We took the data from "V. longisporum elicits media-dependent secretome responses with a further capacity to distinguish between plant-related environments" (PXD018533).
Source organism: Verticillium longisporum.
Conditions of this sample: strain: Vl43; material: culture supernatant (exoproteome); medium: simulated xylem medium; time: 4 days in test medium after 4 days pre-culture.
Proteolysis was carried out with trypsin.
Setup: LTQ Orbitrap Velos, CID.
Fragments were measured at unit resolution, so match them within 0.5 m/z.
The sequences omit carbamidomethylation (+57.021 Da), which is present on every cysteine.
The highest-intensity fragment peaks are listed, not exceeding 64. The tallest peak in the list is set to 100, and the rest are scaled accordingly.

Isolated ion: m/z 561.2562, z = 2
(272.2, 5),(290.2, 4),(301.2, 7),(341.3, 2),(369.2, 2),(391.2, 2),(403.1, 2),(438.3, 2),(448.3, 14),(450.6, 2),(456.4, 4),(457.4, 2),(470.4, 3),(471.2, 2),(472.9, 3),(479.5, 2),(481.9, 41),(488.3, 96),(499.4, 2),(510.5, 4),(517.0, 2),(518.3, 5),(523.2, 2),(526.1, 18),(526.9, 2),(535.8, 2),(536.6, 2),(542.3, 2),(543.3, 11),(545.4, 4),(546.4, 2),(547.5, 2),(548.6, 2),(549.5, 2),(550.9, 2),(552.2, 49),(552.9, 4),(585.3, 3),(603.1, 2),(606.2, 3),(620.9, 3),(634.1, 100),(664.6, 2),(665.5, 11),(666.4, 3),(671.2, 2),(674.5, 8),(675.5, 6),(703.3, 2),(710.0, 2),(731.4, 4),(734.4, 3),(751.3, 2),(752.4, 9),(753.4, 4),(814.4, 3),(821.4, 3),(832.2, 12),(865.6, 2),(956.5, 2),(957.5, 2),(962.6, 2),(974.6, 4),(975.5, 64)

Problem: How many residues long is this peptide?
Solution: It contains 8 residues.

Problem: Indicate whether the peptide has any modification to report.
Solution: Yes. Present: methylation on E7.

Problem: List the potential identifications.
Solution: YHFWPTE(me)Q
Confidence: 90%

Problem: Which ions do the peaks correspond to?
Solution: {"y4": 488.3, "b7": 975.5, "precursor-H2O²⁺": 552.2, "b3": 448.3, "y5": 674.5, "b2": 301.2, "y2-H2O": 272.2, "b5": 731.4, "y2": 290.2, "b6-H2O": 814.4, "y6": 821.4, "y4-H2O": 470.4, "b7-H2O": 957.5, "a5": 703.3}

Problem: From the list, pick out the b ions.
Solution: b2, b3, b5 and b7.

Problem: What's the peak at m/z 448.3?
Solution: The peak at m/z 448.3 is the ion b3, which here means the first 3 residues (YHF), charge 1+.

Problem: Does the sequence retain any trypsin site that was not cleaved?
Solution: No.